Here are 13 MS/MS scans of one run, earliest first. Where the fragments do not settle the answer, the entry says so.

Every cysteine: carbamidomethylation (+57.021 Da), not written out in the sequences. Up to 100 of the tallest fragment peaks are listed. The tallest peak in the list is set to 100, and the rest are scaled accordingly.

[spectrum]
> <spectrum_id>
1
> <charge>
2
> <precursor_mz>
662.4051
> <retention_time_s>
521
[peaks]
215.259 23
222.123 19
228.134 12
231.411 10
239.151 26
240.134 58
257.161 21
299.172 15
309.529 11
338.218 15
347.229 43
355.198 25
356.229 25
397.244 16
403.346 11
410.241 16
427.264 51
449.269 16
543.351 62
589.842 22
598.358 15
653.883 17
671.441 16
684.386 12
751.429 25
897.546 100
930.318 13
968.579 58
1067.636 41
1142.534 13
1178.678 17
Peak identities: 228.134 -> internal-QV, 239.151 -> b2-H2O, 240.134 -> b2-NH3, 257.161 -> b2, 299.172 -> internal-QVA, 338.218 -> b3-H2O, 347.229 -> y2, 355.198 -> internal-PEK, 356.229 -> b3, 397.244 -> internal-PVK[Lactyl], 410.241 -> b4-NH3, 427.264 -> b4, 449.269 -> y7++, 543.351 -> y4, 589.842 -> y10-NH3++, 598.358 -> y10++, 653.883 -> precursor-NH3++, 671.441 -> y5, 897.546 -> y7, 968.579 -> y8, 1067.636 -> y9, 1178.678 -> y10-NH3
Suggested sequence: KQVAPEKPVK[Lactyl]K
P(correct): 0.60
Alternatives: KQVAPEKPVKK[Lactyl], probability 0.10; none of these, probability 0.30
These differ only in where the modification sits.

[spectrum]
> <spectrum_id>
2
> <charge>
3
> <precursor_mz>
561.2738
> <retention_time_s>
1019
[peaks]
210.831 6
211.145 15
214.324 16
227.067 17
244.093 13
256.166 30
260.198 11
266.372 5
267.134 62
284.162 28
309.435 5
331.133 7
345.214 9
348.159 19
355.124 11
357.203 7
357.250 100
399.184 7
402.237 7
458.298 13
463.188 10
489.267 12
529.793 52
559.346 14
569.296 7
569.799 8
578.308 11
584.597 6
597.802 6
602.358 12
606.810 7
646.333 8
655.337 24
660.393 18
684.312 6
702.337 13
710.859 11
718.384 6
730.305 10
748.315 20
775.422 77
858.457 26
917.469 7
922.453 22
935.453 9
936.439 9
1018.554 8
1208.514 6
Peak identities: 227.067 -> b2-H2O, 345.214 -> y3, 355.124 -> b3-H2O, 402.237 -> y4, 489.267 -> y5, 569.296 -> y10-H2O++, 569.799 -> y10-NH3++, 578.308 -> y10++, 597.802 -> y11-H2O++, 602.358 -> y6, 606.810 -> y11++, 646.333 -> y12-H2O++, 655.337 -> y12++, 710.859 -> y13-NH3++, 1018.554 -> y9
Suggested sequence: EDQPGHTK[Lactyl]DLSGPTK
P(correct): 0.80
Alternatives: none of these, probability 0.20

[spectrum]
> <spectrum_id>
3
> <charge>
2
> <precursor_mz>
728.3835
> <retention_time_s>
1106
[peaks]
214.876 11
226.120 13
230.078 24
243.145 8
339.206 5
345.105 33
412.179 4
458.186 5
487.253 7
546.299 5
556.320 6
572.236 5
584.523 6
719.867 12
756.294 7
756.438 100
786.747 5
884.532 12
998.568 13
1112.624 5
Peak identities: 230.078 -> b2, 243.145 -> internal-NK, 345.105 -> b3, 458.186 -> b4, 546.299 -> y4, 572.236 -> b5, 719.867 -> precursor-NH3++, 756.438 -> y6, 884.532 -> y7, 998.568 -> y8
Suggested sequence: NDDLNKPINK[Lactyl]GR
P(correct): 0.75
Alternatives: none of these, probability 0.25

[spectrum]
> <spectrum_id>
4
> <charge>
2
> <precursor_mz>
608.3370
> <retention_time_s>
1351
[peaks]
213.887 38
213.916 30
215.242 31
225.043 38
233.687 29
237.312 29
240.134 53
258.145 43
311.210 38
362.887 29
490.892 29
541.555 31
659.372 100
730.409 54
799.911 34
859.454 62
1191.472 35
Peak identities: 240.134 -> b3-H2O, 258.145 -> b3, 659.372 -> y5, 730.409 -> y6, 859.454 -> y7
Suggested sequence: LGSVEAPK[Lactyl]TNK
P(correct): 0.35
Alternatives: none of these, probability 0.65

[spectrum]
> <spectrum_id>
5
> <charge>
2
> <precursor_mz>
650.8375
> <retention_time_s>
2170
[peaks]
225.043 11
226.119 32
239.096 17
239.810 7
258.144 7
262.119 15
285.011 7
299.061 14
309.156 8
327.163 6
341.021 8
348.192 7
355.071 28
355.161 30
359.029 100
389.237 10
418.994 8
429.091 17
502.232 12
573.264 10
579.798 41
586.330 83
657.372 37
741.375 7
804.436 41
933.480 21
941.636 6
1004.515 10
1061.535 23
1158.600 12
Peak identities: 226.119 -> internal-APG, 355.161 -> internal-PGAE, 502.232 -> internal-PGAEF, 573.264 -> internal-PGAEFA, 579.798 -> y10++, 586.330 -> y4, 657.372 -> y5, 804.436 -> y6, 933.480 -> y7, 1004.515 -> y8, 1061.535 -> y9
Suggested sequence: AAPGAEFAPNK[Lactyl]R
P(correct): 0.70
Alternatives: none of these, probability 0.30

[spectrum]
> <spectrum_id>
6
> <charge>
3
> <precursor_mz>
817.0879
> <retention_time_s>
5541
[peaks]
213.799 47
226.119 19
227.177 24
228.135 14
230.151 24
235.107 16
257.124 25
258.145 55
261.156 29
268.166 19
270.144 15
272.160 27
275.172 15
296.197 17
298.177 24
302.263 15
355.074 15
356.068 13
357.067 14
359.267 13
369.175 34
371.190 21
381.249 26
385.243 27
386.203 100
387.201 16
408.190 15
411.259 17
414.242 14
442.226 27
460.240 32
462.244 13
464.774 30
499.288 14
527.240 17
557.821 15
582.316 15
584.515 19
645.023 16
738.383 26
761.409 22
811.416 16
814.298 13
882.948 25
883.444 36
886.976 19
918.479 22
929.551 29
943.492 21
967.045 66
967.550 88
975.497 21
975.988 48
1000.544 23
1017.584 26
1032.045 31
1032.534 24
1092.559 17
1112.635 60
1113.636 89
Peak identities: 230.151 -> a2, 258.145 -> b2, 261.156 -> y2, 369.175 -> b3-NH3, 386.203 -> b3, 408.190 -> y3, 442.226 -> y7++, 499.288 -> b4, 811.416 -> precursor-NH3+++, 882.948 -> y15++, 883.444 -> y7, 918.479 -> y16++, 975.988 -> y17++, 1032.534 -> y18++
Suggested sequence: K[Lactyl]GQLN[Deamidated]ADEISLRPAQSFLM[Oxidation]NK
P(correct): 0.20
Alternatives: K[Lactyl]GQLNADEISLRPAQ[Deamidated]SFLM[Oxidation]NK, probability 0.20; none of these, probability 0.60

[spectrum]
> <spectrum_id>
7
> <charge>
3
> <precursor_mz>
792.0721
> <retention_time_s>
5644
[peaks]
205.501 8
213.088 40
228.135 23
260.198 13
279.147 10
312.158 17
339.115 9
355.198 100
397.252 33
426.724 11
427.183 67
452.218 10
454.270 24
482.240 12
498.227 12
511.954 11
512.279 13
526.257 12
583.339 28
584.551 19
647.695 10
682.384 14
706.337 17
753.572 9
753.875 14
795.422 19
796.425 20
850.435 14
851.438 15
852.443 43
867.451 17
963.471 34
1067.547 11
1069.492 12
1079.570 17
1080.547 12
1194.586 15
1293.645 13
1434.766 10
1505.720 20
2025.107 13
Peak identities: 213.088 -> internal-PD, 228.135 -> internal-IN, 260.198 -> y2, 312.158 -> internal-PDV, 355.198 -> b3, 397.252 -> y3, 426.724 -> y7++, 427.183 -> internal-PDVD, 454.270 -> b4, 482.240 -> y8-NH3++, 526.257 -> internal-PDVDV, 583.339 -> y4, 682.384 -> b6, 795.422 -> y6, 796.425 -> b7, 850.435 -> b8-NH3, 851.438 -> b8-NH3 isotope, 852.443 -> y7, 867.451 -> b8, 963.471 -> y8-NH3, 1079.570 -> y9, 1194.586 -> y10, 1293.645 -> b12
Suggested sequence: GPK[Lactyl]VDINAPDVDVQGPDWHLK with an M+2 precursor
P(correct): 0.90

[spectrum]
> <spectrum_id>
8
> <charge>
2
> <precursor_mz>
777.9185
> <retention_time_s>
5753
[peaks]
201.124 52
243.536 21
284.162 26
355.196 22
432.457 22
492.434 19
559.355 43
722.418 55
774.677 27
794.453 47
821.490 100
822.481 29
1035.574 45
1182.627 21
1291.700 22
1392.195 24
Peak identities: 201.124 -> b2, 284.162 -> b3-H2O, 355.196 -> b4-H2O, 559.355 -> y4, 722.418 -> y5, 821.490 -> y6, 1035.574 -> y8, 1182.627 -> y9
Suggested sequence: TVTAM[Oxidation]DVVYALK[Lactyl]R
P(correct): 0.75
Alternatives: none of these, probability 0.25

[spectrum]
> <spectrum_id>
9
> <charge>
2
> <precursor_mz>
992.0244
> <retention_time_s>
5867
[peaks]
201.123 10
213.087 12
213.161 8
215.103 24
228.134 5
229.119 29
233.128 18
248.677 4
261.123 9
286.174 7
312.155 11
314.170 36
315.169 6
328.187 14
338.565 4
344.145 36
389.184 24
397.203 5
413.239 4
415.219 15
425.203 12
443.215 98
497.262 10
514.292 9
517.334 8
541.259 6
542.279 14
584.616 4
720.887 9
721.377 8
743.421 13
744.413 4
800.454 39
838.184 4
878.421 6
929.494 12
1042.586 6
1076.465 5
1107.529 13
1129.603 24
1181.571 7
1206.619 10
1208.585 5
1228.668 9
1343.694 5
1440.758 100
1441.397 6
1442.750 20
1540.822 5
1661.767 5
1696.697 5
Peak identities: 201.123 -> internal-SL, 213.087 -> internal-PD, 215.103 -> b2, 229.119 -> internal-VE, 286.174 -> a3, 312.155 -> internal-VPD, 314.170 -> b3, 328.187 -> internal-VEV, 344.145 -> internal-DVE, 415.219 -> a4, 425.203 -> b4-H2O, 443.215 -> b4, 517.334 -> y4, 542.279 -> b5, 720.887 -> y13++, 743.421 -> y6, 800.454 -> y7, 929.494 -> y8, 1042.586 -> y9, 1129.603 -> y10, 1228.668 -> y11, 1343.694 -> y12, 1440.758 -> y13
Suggested sequence: VDVEVPDVSLEGPEGK[Lactyl]LK with an M+1 precursor
P(correct): 0.70
Alternatives: VDVEVPDVSLEGPEGKLK[Lactyl] with an M+1 precursor, probability 0.05; none of these, probability 0.25
These differ only in where the modification sits.

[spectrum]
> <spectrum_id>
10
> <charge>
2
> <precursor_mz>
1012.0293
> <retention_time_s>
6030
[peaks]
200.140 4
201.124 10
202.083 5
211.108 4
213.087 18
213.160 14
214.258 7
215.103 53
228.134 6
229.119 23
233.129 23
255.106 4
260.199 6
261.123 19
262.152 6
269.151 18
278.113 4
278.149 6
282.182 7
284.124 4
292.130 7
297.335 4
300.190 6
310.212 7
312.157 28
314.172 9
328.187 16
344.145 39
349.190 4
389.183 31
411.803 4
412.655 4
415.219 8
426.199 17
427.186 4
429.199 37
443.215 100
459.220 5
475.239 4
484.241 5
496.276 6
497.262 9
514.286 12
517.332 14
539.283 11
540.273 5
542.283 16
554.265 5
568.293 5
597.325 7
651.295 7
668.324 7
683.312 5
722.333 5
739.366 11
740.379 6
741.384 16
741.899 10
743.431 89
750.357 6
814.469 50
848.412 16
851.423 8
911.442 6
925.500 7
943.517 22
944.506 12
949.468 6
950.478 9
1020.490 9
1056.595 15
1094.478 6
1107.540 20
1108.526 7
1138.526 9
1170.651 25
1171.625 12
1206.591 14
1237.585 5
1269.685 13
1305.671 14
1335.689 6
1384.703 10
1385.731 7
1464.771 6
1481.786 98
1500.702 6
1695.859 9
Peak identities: 200.140 -> internal-NL-CO, 201.124 -> internal-DI-CO, 213.087 -> internal-PD, 215.103 -> b2, 228.134 -> internal-NL, 229.119 -> internal-DI, 260.199 -> y2, 284.124 -> internal-PEG, 300.190 -> a3, 312.157 -> internal-DVP, 314.172 -> internal-LEA, 328.187 -> b3, 344.145 -> internal-DID, 415.219 -> a4, 426.199 -> internal-PDVN, 427.186 -> internal-DVPD, 443.215 -> b4, 484.241 -> internal-PEGK[Lactyl], 514.286 -> a5, 517.332 -> y4, 539.283 -> internal-PDVNL, 542.283 -> b5, 597.325 -> internal-PEGK[Lactyl]L, 668.324 -> internal-PDVNLE, 743.431 -> y6, 814.469 -> y7, 925.500 -> y8-H2O, 943.517 -> y8, 949.468 -> b9-H2O, 1056.595 -> y9, 1464.771 -> y13-NH3, 1481.786 -> y13
Suggested sequence: VDIDVPDVNLEAPEGK[Lactyl]LK
P(correct): 0.70
Alternatives: none of these, probability 0.30

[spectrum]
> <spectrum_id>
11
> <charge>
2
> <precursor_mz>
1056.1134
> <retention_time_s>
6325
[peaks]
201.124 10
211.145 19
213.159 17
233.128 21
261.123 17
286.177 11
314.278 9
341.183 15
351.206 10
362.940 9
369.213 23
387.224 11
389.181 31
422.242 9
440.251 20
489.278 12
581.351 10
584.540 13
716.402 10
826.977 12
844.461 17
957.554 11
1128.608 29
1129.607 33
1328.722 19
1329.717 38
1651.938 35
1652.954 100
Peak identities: 286.177 -> b3, 369.213 -> b4-H2O, 387.224 -> b4, 440.251 -> b5-H2O, 489.278 -> y5, 716.402 -> y7, 844.461 -> y9, 957.554 -> y10, 1128.608 -> y12, 1129.607 -> y12 isotope, 1328.722 -> y13, 1329.717 -> y13 isotope, 1651.938 -> y16, 1652.954 -> y16 isotope
Suggested sequence: SVVTAPIIK[Lactyl]GNLGANLSGLGR with an M+2 precursor
P(correct): 0.40
Alternatives: none of these, probability 0.60

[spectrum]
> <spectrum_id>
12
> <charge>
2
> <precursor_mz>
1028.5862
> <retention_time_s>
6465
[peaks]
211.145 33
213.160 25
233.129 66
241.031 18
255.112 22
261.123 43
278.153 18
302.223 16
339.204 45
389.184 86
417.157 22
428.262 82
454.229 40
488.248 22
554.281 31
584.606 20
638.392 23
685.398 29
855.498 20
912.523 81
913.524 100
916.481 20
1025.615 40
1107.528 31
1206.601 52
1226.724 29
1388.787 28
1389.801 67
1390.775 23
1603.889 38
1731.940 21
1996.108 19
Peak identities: 211.145 -> b2, 428.262 -> y4, 554.281 -> internal-PLQ[Deamidated]DV, 685.398 -> y7, 855.498 -> y9, 912.523 -> y10, 913.524 -> y10 isotope, 1025.615 -> y11, 1388.787 -> y13, 1389.801 -> y13 isotope, 1731.940 -> y16
Suggested sequence: LPLQ[Deamidated]DVYK[Lactyl]IGGIGTVPVGR with an M+1 precursor
P(correct): 0.25
Alternatives: LPLQDVYK[Lactyl]IGGIGTVPVGR with an M+2 precursor, probability 0.15; none of these, probability 0.60
The extra dalton could be deamidation or an isotope peak.

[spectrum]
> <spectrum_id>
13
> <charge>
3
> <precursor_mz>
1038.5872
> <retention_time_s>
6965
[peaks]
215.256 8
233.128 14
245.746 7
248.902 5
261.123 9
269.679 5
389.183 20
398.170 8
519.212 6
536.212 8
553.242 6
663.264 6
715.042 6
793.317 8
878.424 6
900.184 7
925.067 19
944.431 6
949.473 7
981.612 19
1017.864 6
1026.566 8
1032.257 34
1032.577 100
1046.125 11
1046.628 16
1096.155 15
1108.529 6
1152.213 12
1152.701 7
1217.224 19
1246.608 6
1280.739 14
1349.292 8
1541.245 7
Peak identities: 398.170 -> b4-H2O, 536.212 -> b5-NH3, 553.242 -> b5, 793.317 -> b7-NH3, 925.067 -> y16++, 981.612 -> y17++, 1032.257 -> precursor-H2O+++, 1032.577 -> precursor-NH3+++, 1046.125 -> y18++, 1046.628 -> y18++ isotope, 1152.213 -> y20++, 1246.608 -> b11-H2O, 1280.739 -> y22++, 1349.292 -> y23++
Suggested sequence: QATDHQELVEIPTRPLLTK[Lactyl]LSLITAPR with an M+1 precursor
P(correct): 0.40
Alternatives: none of these, probability 0.60

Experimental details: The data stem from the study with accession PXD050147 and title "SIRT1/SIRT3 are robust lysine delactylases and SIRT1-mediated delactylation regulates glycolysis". Species sampled: Homo sapiens. The sample: strain: HepG2; material: cells; health: hepatoblastoma; genotype: SIRT1 knockout; extract: lysine lactylation peptide enrichment (pan anti-Kla). Digest: trypsin. These are HCD spectra acquired on Q Exactive HF.